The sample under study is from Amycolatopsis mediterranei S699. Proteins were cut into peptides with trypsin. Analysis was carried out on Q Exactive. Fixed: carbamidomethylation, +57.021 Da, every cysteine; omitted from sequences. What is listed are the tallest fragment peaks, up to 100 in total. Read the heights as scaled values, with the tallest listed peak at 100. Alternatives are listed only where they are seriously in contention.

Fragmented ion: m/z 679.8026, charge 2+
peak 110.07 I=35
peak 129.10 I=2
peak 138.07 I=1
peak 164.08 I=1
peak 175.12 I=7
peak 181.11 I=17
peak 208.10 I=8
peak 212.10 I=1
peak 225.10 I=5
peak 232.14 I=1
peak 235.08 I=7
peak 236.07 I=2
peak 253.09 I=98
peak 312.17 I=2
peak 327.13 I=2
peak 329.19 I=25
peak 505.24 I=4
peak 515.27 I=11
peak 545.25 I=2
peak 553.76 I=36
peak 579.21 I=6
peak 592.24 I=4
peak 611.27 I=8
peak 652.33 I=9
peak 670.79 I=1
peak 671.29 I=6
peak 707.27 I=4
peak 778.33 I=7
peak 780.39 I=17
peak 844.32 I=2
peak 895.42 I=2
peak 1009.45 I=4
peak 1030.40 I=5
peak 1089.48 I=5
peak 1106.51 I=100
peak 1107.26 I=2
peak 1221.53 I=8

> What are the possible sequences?
HDPNDQHWPGR - very strong, 99%

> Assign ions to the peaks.
y9 1106.51, b2 253.09, y9^2 553.76, imm H 110.07, y3 329.19, y6 780.39, y4 515.27, y5 652.33, y10 1221.53, y10^2 611.27, b2-H2O 235.08, internal-PNDQHW 778.33, y1 175.12, b5 579.21, prec-NH3^2 671.29, y9-NH3 1089.48, b8 1030.40, a2 225.10, y8^2 505.24, internal-PNDQH 592.24, y8 1009.45, b6 707.27, y7 895.42, b7 844.32, y9-NH3^2 545.25, internal-DPN 327.13, y3-NH3 312.17, prec-H2O^2 670.79, internal-PN 212.10, y2 232.14

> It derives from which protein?
Transketolase (RAM_14275, A0A9R0NVE1), residues 69 to 79.

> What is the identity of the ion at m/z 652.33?
m/z 652.33 is labelled y5, which refers to the last 5 residues (HWPGR), charge 1+.

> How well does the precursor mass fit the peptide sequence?
Calculated m/z: 679.8029; error: -0.4 ppm.